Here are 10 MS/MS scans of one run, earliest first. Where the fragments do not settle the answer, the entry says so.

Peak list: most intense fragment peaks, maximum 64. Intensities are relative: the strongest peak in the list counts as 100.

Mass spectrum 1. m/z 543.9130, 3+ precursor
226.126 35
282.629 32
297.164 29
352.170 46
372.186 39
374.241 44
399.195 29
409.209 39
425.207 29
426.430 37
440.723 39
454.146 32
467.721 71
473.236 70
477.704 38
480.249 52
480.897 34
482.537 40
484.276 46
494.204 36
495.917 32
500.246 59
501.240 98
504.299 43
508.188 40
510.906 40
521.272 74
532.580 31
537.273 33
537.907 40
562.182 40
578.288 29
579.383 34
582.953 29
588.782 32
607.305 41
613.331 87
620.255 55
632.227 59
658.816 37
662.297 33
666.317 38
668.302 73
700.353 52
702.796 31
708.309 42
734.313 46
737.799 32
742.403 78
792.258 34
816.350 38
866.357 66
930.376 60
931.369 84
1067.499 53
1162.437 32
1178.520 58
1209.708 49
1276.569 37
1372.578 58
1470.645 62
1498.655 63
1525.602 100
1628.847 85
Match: NKEQLSDM[Oxidation]MM[Dioxidation]INK (prob. 75%) / NKEQLSDMM[Oxidation]M[Dioxidation]INK (prob. 10%)
Same sequence; the site is what is uncertain.
Fragment ions (first sequence):
226.126 35 unknown
282.629 32 unknown
297.164 29 unknown
352.170 46 unknown
372.186 39 b3+
374.241 44 y3+
399.195 29 b7-H2O++
409.209 39 unknown
425.207 29 unknown
426.430 37 unknown
440.723 39 unknown
454.146 32 unknown
467.721 71 unknown
473.236 70 unknown
477.704 38 unknown
480.249 52 unknown
480.897 34 unknown
482.537 40 unknown
484.276 46 unknown
494.204 36 unknown
495.917 32 unknown
500.246 59 b4+
501.240 98 unknown
504.299 43 unknown
508.188 40 unknown
510.906 40 unknown
521.272 74 unknown
532.580 31 unknown
537.273 33 y4+
537.907 40 parent-H2O+++
562.182 40 unknown
578.288 29 unknown
579.383 34 unknown
582.953 29 unknown
588.782 32 unknown
607.305 41 unknown
613.331 87 b5+
620.255 55 unknown
632.227 59 unknown
658.816 37 unknown
662.297 33 unknown
666.317 38 unknown
668.302 73 y5+
700.353 52 b6+
702.796 31 unknown
708.309 42 unknown
734.313 46 unknown
737.799 32 unknown
742.403 78 unknown
792.258 34 unknown
816.350 38 unknown
866.357 66 unknown
930.376 60 y7+
931.369 84 unknown
1067.499 53 unknown
1162.437 32 unknown
1178.520 58 unknown
1209.708 49 unknown
1276.569 37 unknown
1372.578 58 unknown
1470.645 62 unknown
1498.655 63 y12-NH3+
1525.602 100 unknown
1628.847 85 unknown

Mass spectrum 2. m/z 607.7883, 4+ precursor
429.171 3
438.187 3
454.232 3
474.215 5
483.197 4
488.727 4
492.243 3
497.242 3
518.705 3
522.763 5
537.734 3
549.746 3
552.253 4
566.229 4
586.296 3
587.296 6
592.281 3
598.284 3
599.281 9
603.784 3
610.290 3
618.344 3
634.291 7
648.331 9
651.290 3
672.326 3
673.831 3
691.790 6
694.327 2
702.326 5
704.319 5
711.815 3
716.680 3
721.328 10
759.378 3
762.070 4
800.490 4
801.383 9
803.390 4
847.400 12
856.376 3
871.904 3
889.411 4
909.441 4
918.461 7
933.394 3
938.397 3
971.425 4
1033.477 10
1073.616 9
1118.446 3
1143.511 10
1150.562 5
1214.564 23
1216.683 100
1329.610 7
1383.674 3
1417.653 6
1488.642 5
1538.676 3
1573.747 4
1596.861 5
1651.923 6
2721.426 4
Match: QGNLHTSVSSAQGQDAAQSEEKR (prob. 85%)
Fragment ions:
429.171 3 unknown
438.187 3 unknown
454.232 3 unknown
474.215 5 unknown
483.197 4 unknown
488.727 4 unknown
492.243 3 unknown
497.242 3 b10-H2O++
518.705 3 unknown
522.763 5 unknown
537.734 3 unknown
549.746 3 unknown
552.253 4 unknown
566.229 4 unknown
586.296 3 unknown
587.296 6 unknown
592.281 3 unknown
598.284 3 unknown
599.281 9 unknown
603.784 3 unknown
610.290 3 unknown
618.344 3 unknown
634.291 7 b6-NH3+
648.331 9 y5+
651.290 3 unknown
672.326 3 unknown
673.831 3 y12++
691.790 6 unknown
694.327 2 unknown
702.326 5 unknown
704.319 5 unknown
711.815 3 unknown
716.680 3 unknown
721.328 10 b7-NH3+
759.378 3 y6-NH3+
762.070 4 unknown
800.490 4 unknown
801.383 9 unknown
803.390 4 unknown
847.400 12 unknown
856.376 3 unknown
871.904 3 unknown
889.411 4 y17++
909.441 4 unknown
918.461 7 y8+
933.394 3 unknown
938.397 3 unknown
971.425 4 unknown
1033.477 10 y9+
1073.616 9 unknown
1118.446 3 unknown
1143.511 10 unknown
1150.562 5 y22++
1214.564 23 parent++
1216.683 100 unknown
1329.610 7 y12-NH3+
1383.674 3 unknown
1417.653 6 y13+
1488.642 5 unknown
1538.676 3 unknown
1573.747 4 y15-H2O+
1596.861 5 unknown
1651.923 6 unknown
2721.426 4 unknown

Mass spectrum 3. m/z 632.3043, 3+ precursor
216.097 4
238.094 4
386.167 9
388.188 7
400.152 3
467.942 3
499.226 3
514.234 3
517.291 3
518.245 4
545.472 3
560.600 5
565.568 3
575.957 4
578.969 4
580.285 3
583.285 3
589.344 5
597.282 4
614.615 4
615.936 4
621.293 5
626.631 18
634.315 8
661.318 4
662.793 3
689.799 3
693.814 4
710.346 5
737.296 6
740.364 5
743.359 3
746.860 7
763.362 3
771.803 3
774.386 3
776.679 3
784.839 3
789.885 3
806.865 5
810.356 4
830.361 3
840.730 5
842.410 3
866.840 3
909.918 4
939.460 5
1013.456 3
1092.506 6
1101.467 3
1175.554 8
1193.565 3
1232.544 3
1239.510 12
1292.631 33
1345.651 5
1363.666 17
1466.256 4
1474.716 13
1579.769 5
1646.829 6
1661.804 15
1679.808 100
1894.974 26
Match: SQTSQAVTGGHTQIQAGSH (prob. 99%)
Fragment ions:
216.097 4 b2+
238.094 4 unknown
386.167 9 b4-H2O+
388.188 7 unknown
400.152 3 unknown
467.942 3 unknown
499.226 3 y5+
514.234 3 b5-H2O+
517.291 3 unknown
518.245 4 y10++
545.472 3 unknown
560.600 5 unknown
565.568 3 unknown
575.957 4 unknown
578.969 4 unknown
580.285 3 unknown
583.285 3 unknown
589.344 5 unknown
597.282 4 y12++
614.615 4 unknown
615.936 4 unknown
621.293 5 unknown
626.631 18 parent-NH3+++
634.315 8 unknown
661.318 4 unknown
662.793 3 unknown
689.799 3 unknown
693.814 4 unknown
710.346 5 unknown
737.296 6 unknown
740.364 5 y7+
743.359 3 unknown
746.860 7 unknown
763.362 3 unknown
771.803 3 unknown
774.386 3 unknown
776.679 3 unknown
784.839 3 unknown
789.885 3 y16++
806.865 5 unknown
810.356 4 unknown
830.361 3 unknown
840.730 5 unknown
842.410 3 b9-H2O+
866.840 3 unknown
909.918 4 unknown
939.460 5 unknown
1013.456 3 unknown
1092.506 6 y11+
1101.467 3 unknown
1175.554 8 y12-H2O+
1193.565 3 y12+
1232.544 3 unknown
1239.510 12 unknown
1292.631 33 y13+
1345.651 5 y14-H2O+
1363.666 17 y14+
1466.256 4 unknown
1474.716 13 y15-NH3+
1579.769 5 unknown
1646.829 6 unknown
1661.804 15 y17-H2O+
1679.808 100 y17+
1894.974 26 unknown

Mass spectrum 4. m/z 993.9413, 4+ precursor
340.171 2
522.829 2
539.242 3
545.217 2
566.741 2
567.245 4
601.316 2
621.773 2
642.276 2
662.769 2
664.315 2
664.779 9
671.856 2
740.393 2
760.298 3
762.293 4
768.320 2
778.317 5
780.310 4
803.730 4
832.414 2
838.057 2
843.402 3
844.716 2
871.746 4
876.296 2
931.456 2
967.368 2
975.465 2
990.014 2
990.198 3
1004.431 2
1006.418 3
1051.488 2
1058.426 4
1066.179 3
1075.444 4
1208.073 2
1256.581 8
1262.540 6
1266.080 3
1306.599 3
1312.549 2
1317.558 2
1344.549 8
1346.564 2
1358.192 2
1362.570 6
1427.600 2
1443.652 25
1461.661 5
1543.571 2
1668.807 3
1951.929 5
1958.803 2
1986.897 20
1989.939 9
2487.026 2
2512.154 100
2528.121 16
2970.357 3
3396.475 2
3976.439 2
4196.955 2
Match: W[Dioxidation]MQVSNPEAGETVPGGQAQTGASTESGRQEWSSTHPR (prob. 20%) / WM[Dioxidation]QVSNPEAGETVPGGQAQTGASTESGRQEWSSTHPR (prob. 15%)
Same sequence; the site is what is uncertain.
Fragment ions (first sequence):
340.171 2 unknown
522.829 2 unknown
539.242 3 unknown
545.217 2 unknown
566.741 2 unknown
567.245 4 unknown
601.316 2 unknown
621.773 2 unknown
642.276 2 unknown
662.769 2 unknown
664.315 2 unknown
664.779 9 unknown
671.856 2 unknown
740.393 2 unknown
760.298 3 b6-H2O+
762.293 4 unknown
768.320 2 unknown
778.317 5 b6+
780.310 4 unknown
803.730 4 unknown
832.414 2 unknown
838.057 2 y24+++
843.402 3 unknown
844.716 2 unknown
871.746 4 unknown
876.296 2 unknown
931.456 2 unknown
967.368 2 unknown
975.465 2 unknown
990.014 2 unknown
990.198 3 unknown
1004.431 2 b8+
1006.418 3 unknown
1051.488 2 y19++
1058.426 4 b9-NH3+
1066.179 3 unknown
1075.444 4 b9+
1208.073 2 y23++
1256.581 8 y24++
1262.540 6 unknown
1266.080 3 unknown
1306.599 3 unknown
1312.549 2 unknown
1317.558 2 unknown
1344.549 8 b12-H2O+
1346.564 2 unknown
1358.192 2 unknown
1362.570 6 b12+
1427.600 2 unknown
1443.652 25 unknown
1461.661 5 unknown
1543.571 2 unknown
1668.807 3 unknown
1951.929 5 unknown
1958.803 2 unknown
1986.897 20 parent++
1989.939 9 unknown
2487.026 2 unknown
2512.154 100 y24+
2528.121 16 b25-H2O+
2970.357 3 unknown
3396.475 2 unknown
3976.439 2 unknown
4196.955 2 unknown

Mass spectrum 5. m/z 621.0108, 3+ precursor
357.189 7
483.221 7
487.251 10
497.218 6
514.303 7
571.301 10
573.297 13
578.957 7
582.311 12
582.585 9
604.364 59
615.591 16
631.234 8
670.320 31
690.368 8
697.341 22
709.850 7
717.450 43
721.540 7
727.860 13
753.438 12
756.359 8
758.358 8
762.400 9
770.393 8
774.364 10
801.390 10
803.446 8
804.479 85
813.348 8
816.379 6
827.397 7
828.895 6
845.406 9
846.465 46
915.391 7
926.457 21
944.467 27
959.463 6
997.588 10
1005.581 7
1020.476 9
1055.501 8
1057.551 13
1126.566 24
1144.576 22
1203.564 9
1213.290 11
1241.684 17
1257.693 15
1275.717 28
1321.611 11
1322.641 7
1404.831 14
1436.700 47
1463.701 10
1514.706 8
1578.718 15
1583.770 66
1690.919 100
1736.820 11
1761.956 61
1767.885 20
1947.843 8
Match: VAGETKPSSSLSIGSIISK (prob. 90%)
Fragment ions:
357.189 7 unknown
483.221 7 unknown
487.251 10 unknown
497.218 6 unknown
514.303 7 unknown
571.301 10 unknown
573.297 13 unknown
578.957 7 unknown
582.311 12 unknown
582.585 9 unknown
604.364 59 y6+
615.591 16 unknown
631.234 8 unknown
670.320 31 unknown
690.368 8 unknown
697.341 22 unknown
709.850 7 unknown
717.450 43 y7+
721.540 7 unknown
727.860 13 unknown
753.438 12 unknown
756.359 8 unknown
758.358 8 unknown
762.400 9 unknown
770.393 8 b8+
774.364 10 unknown
801.390 10 unknown
803.446 8 unknown
804.479 85 y8+
813.348 8 unknown
816.379 6 unknown
827.397 7 unknown
828.895 6 unknown
845.406 9 unknown
846.465 46 unknown
915.391 7 unknown
926.457 21 b10-H2O+
944.467 27 b10+
959.463 6 unknown
997.588 10 unknown
1005.581 7 unknown
1020.476 9 unknown
1055.501 8 unknown
1057.551 13 b11+
1126.566 24 b12-H2O+
1144.576 22 b12+
1203.564 9 unknown
1213.290 11 unknown
1241.684 17 unknown
1257.693 15 unknown
1275.717 28 y13+
1321.611 11 unknown
1322.641 7 unknown
1404.831 14 unknown
1436.700 47 unknown
1463.701 10 unknown
1514.706 8 unknown
1578.718 15 unknown
1583.770 66 unknown
1690.919 100 y17+
1736.820 11 unknown
1761.956 61 y18+
1767.885 20 unknown
1947.843 8 unknown

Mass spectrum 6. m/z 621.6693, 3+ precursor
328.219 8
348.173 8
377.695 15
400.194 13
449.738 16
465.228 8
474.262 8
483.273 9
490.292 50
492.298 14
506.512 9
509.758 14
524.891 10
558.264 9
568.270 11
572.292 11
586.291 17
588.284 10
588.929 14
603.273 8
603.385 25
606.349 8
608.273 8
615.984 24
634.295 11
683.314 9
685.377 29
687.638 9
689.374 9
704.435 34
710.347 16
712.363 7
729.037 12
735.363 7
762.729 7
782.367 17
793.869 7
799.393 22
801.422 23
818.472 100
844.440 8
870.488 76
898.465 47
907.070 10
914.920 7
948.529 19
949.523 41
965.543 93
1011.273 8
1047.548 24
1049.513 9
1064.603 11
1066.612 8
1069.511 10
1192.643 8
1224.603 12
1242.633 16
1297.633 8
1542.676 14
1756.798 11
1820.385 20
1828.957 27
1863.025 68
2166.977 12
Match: RK[Formyl]GTDVNVFNTILTTR (prob. 20%) / [Formyl]-RKGTDVNVFNTILTTR (prob. 10%) / RKGT[Formyl]DVNVFNTILTTR (prob. 5%)
Same sequence; the site is what is uncertain.
Fragment ions (first sequence):
328.219 8 int TIL
348.173 8 unknown
377.695 15 unknown
400.194 13 unknown
449.738 16 b8++
465.228 8 unknown
474.262 8 y8-H2O++
483.273 9 y8++
490.292 50 y4+
492.298 14 unknown
506.512 9 unknown
509.758 14 unknown
524.891 10 unknown
558.264 9 unknown
568.270 11 b5-H2O+
572.292 11 unknown
586.291 17 b5+
588.284 10 unknown
588.929 14 unknown
603.273 8 unknown
603.385 25 y5+
606.349 8 unknown
608.273 8 unknown
615.984 24 parent-NH3+++
634.295 11 unknown
683.314 9 unknown
685.377 29 unknown
687.638 9 unknown
689.374 9 unknown
704.435 34 y6+
710.347 16 unknown
712.363 7 unknown
729.037 12 unknown
735.363 7 unknown
762.729 7 unknown
782.367 17 b7-NH3+
793.869 7 unknown
799.393 22 b7+
801.422 23 unknown
818.472 100 y7+
844.440 8 unknown
870.488 76 unknown
898.465 47 b8+
907.070 10 unknown
914.920 7 unknown
948.529 19 y8-NH3+
949.523 41 unknown
965.543 93 y8+
1011.273 8 unknown
1047.548 24 unknown
1049.513 9 unknown
1064.603 11 y9+
1066.612 8 unknown
1069.511 10 unknown
1192.643 8 unknown
1224.603 12 unknown
1242.633 16 b11-H2O+
1297.633 8 unknown
1542.676 14 unknown
1756.798 11 unknown
1820.385 20 unknown
1828.957 27 unknown
1863.025 68 unknown
2166.977 12 unknown

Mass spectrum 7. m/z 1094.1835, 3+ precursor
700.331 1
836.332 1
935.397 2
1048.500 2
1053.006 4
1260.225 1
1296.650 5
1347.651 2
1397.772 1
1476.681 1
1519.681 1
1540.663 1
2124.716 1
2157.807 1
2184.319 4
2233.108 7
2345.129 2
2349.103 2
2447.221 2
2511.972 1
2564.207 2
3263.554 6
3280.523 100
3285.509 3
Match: unknown

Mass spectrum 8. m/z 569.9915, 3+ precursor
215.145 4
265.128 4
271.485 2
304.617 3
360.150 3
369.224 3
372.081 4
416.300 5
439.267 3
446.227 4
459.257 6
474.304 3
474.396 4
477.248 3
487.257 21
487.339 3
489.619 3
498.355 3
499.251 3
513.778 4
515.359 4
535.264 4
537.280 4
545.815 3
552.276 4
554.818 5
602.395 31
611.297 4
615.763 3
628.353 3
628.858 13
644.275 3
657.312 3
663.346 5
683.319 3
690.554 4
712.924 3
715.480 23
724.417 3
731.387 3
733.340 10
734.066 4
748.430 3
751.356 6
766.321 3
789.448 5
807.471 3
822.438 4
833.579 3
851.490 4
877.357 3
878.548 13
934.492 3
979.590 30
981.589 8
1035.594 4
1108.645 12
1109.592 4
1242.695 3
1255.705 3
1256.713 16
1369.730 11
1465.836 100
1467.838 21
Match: LEPLFETYLSVLRK (prob. 99%)
Fragment ions:
215.145 4 unknown
265.128 4 unknown
271.485 2 unknown
304.617 3 unknown
360.150 3 unknown
369.224 3 unknown
372.081 4 unknown
416.300 5 y3+
439.267 3 unknown
446.227 4 unknown
459.257 6 unknown
474.304 3 unknown
474.396 4 unknown
477.248 3 unknown
487.257 21 int EPLF
487.339 3 unknown
489.619 3 unknown
498.355 3 unknown
499.251 3 unknown
513.778 4 unknown
515.359 4 y4+
535.264 4 unknown
537.280 4 unknown
545.815 3 y9-H2O++
552.276 4 unknown
554.818 5 y9++
602.395 31 y5+
611.297 4 unknown
615.763 3 unknown
628.353 3 y10++
628.858 13 unknown
644.275 3 unknown
657.312 3 unknown
663.346 5 unknown
683.319 3 unknown
690.554 4 unknown
712.924 3 unknown
715.480 23 y6+
724.417 3 y12-H2O++
731.387 3 unknown
733.340 10 unknown
734.066 4 unknown
748.430 3 unknown
751.356 6 unknown
766.321 3 unknown
789.448 5 unknown
807.471 3 unknown
822.438 4 unknown
833.579 3 unknown
851.490 4 unknown
877.357 3 unknown
878.548 13 y7+
934.492 3 unknown
979.590 30 y8+
981.589 8 unknown
1035.594 4 unknown
1108.645 12 y9+
1109.592 4 unknown
1242.695 3 unknown
1255.705 3 y10+
1256.713 16 unknown
1369.730 11 unknown
1465.836 100 y12+
1467.838 21 unknown

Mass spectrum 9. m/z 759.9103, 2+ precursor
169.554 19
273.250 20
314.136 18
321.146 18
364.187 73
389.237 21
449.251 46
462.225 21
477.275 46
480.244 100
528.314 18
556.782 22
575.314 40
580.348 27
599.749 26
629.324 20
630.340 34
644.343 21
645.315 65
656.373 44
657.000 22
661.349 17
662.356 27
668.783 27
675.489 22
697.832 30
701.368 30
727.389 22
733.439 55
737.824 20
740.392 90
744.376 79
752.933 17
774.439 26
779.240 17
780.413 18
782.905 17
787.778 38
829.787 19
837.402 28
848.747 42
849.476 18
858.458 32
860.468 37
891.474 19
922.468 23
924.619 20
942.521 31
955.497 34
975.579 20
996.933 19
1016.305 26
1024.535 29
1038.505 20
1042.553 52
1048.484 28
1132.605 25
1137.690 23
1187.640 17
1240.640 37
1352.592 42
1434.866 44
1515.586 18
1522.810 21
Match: YSIIGQVPPSPTLF (prob. 55%)
Fragment ions:
169.554 19 unknown
273.250 20 unknown
314.136 18 unknown
321.146 18 unknown
364.187 73 b3+
389.237 21 unknown
449.251 46 unknown
462.225 21 unknown
477.275 46 b4+
480.244 100 int PPSPT
528.314 18 unknown
556.782 22 unknown
575.314 40 unknown
580.348 27 unknown
599.749 26 unknown
629.324 20 unknown
630.340 34 unknown
644.343 21 b6-H2O+
645.315 65 b6-NH3+
656.373 44 unknown
657.000 22 unknown
661.349 17 y6+
662.356 27 b6+
668.783 27 unknown
675.489 22 unknown
697.832 30 unknown
701.368 30 unknown
727.389 22 unknown
733.439 55 unknown
737.824 20 unknown
740.392 90 y7-H2O+
744.376 79 unknown
752.933 17 unknown
774.439 26 unknown
779.240 17 unknown
780.413 18 unknown
782.905 17 unknown
787.778 38 unknown
829.787 19 unknown
837.402 28 unknown
848.747 42 unknown
849.476 18 unknown
858.458 32 b8+
860.468 37 unknown
891.474 19 unknown
922.468 23 unknown
924.619 20 unknown
942.521 31 unknown
955.497 34 unknown
975.579 20 unknown
996.933 19 unknown
1016.305 26 unknown
1024.535 29 b10-H2O+
1038.505 20 unknown
1042.553 52 b10+
1048.484 28 unknown
1132.605 25 unknown
1137.690 23 unknown
1187.640 17 unknown
1240.640 37 b12+
1352.592 42 unknown
1434.866 44 unknown
1515.586 18 unknown
1522.810 21 unknown

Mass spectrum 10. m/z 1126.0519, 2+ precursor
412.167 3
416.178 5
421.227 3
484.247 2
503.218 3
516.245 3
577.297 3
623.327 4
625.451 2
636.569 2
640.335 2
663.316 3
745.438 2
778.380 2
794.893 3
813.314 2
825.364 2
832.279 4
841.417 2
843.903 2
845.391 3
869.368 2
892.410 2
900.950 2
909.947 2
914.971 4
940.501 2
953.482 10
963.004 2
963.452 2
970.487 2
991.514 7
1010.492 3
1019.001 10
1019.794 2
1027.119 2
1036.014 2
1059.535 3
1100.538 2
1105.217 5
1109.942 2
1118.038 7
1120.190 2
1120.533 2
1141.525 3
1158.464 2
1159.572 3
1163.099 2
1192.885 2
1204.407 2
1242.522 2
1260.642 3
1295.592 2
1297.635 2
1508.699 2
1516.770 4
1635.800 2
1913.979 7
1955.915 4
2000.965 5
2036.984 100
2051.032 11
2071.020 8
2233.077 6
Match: DVPFGFQTVTSDVNKLSSFY (prob. 80%)
Fragment ions:
412.167 3 unknown
416.178 5 y3+
421.227 3 unknown
484.247 2 unknown
503.218 3 y4+
516.245 3 b5+
577.297 3 unknown
623.327 4 unknown
625.451 2 unknown
636.569 2 unknown
640.335 2 unknown
663.316 3 b6+
745.438 2 unknown
778.380 2 unknown
794.893 3 y14++
813.314 2 unknown
825.364 2 unknown
832.279 4 unknown
841.417 2 y7-NH3+
843.903 2 unknown
845.391 3 unknown
869.368 2 unknown
892.410 2 b8+
900.950 2 unknown
909.947 2 b17-NH3++
914.971 4 unknown
940.501 2 unknown
953.482 10 b18-NH3++
963.004 2 unknown
963.452 2 unknown
970.487 2 y17++
991.514 7 unknown
1010.492 3 y18-NH3++
1019.001 10 y18++
1019.794 2 unknown
1027.119 2 unknown
1036.014 2 unknown
1059.535 3 y19-H2O++
1100.538 2 unknown
1105.217 5 unknown
1109.942 2 unknown
1118.038 7 unknown
1120.190 2 unknown
1120.533 2 unknown
1141.525 3 unknown
1158.464 2 unknown
1159.572 3 y10+
1163.099 2 unknown
1192.885 2 unknown
1204.407 2 unknown
1242.522 2 unknown
1260.642 3 unknown
1295.592 2 unknown
1297.635 2 unknown
1508.699 2 unknown
1516.770 4 unknown
1635.800 2 b15+
1913.979 7 unknown
1955.915 4 unknown
2000.965 5 unknown
2036.984 100 y18+
2051.032 11 unknown
2071.020 8 unknown
2233.077 6 unknown

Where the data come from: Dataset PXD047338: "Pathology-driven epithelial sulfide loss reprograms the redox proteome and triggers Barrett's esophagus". The sample material stems from Homo sapiens. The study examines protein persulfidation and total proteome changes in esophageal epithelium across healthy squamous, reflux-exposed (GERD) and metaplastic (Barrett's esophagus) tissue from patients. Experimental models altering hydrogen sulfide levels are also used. Sample details: material: esophageal biopsy. Peptides were generated by digestion with trypsin. Acquired on timsTOF Pro 2.